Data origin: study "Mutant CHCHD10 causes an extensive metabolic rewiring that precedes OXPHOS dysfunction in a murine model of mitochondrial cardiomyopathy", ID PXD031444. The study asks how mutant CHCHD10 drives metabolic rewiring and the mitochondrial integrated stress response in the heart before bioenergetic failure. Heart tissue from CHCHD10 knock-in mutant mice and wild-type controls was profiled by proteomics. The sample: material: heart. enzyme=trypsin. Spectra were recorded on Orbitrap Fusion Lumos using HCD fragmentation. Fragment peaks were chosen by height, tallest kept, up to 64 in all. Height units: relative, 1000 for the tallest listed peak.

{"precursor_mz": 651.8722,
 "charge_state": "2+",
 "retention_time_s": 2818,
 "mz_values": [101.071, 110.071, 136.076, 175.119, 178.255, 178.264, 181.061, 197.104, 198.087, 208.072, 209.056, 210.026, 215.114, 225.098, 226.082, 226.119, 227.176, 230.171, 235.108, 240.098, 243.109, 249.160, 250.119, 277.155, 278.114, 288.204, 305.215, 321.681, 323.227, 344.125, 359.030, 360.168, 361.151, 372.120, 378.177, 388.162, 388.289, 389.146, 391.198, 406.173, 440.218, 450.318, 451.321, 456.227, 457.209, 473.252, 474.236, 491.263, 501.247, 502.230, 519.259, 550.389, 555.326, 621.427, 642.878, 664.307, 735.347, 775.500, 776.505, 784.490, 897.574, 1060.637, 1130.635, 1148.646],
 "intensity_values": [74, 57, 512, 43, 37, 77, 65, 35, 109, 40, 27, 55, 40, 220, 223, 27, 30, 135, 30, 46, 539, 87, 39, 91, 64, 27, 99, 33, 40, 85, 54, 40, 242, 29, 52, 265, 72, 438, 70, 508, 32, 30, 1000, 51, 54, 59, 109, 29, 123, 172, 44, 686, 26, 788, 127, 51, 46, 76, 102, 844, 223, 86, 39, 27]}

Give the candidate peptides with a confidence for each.
QNYLYAVK[TMTpro] - 99%

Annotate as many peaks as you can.
a1 101.071, immonium Y 136.076, a2 215.114, b2-18 225.098, b2-17 226.082, int. YA 235.108, b2 243.109, int. YL-28 249.160, int. NY-28 250.119, int. YL 277.155, int. NY 278.114, tag ion 305.215, a3 378.177, b3-18 388.162, b3-17 389.146, int. NYL 391.198, b3 406.173, int. YLY 440.218, y1 451.321, a4 491.263, b4-18 501.247, b4-17 502.230, b4 519.259, y2 550.389, y3 621.427, b5-18 664.307, b6-18 735.347, y4 784.490, y5 897.574, y6 1060.637

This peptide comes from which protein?
NADH dehydrogenase [ubiquinone] 1 subunit C2 (Ndufc2, Q9CQ54), residues 79 to 86.

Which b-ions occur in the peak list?
b2, b3 and b4.

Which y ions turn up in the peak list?
y1, y2, y3, y4, y5 and y6.

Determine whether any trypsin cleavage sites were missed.
There are none.